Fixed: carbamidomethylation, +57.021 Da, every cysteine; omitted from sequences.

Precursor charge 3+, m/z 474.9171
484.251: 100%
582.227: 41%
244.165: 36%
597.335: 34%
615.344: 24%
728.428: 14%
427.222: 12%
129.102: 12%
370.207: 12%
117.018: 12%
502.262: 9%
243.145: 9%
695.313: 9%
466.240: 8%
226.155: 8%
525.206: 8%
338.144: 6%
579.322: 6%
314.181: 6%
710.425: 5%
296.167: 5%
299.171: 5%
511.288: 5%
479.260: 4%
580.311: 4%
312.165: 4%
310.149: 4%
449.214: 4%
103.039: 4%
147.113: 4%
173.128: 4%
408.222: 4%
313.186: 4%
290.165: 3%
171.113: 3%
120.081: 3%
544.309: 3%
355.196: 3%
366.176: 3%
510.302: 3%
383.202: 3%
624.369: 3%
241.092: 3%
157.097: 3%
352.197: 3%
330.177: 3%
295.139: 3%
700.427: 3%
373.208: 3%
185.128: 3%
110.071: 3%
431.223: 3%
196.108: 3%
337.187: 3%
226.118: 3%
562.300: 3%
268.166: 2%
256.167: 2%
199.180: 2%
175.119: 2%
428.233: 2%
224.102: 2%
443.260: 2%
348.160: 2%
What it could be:
* NKAITSLLGGGS[Phospho]PK	0.99
Modified residues: phosphorylation on S12 | Formula: C58H104N17O22P | Calculated mass: 1421.7279 Da | Mass error: +1.1 ppm | Bonds covered: 8 of 13 | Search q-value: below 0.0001 | Source protein: Nipped-B-like protein (NIPBL, Q6KC79) | Residues: 2647-2660 | Species: Homo sapiens
Peak annotations:
y1 147.113
y2 244.165
y5 525.206
y6 582.227
y7 695.313
y7^2 348.160
b2 243.145
b3 314.181
b6 615.344
b7 728.428
y1-H2O 129.102
y2-H2O 226.155
y3-H3PO4 313.186
y3-H3PO4^2 157.097
y4-H3PO4 370.207
y6-H3PO4 484.251
b2-NH3 226.118
b5-H2O 510.302
b5-NH3 511.288
b6-H2O 597.335
b6-H2O^2 299.171
b7-H2O 710.425
internal LG 171.113
internal AI 185.128
internal AITS 373.208

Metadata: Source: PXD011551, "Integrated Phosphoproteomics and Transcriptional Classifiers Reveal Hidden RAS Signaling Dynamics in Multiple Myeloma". In terms of species, the sample is from Homo sapiens. Recorded for this sample: health: multiple myeloma; strain: AMO-1; extract: phosphopeptide enrichment (Fe3+-IMAC). Cleaved with trypsin. Spectra were recorded on Q Exactive Plus using HCD fragmentation.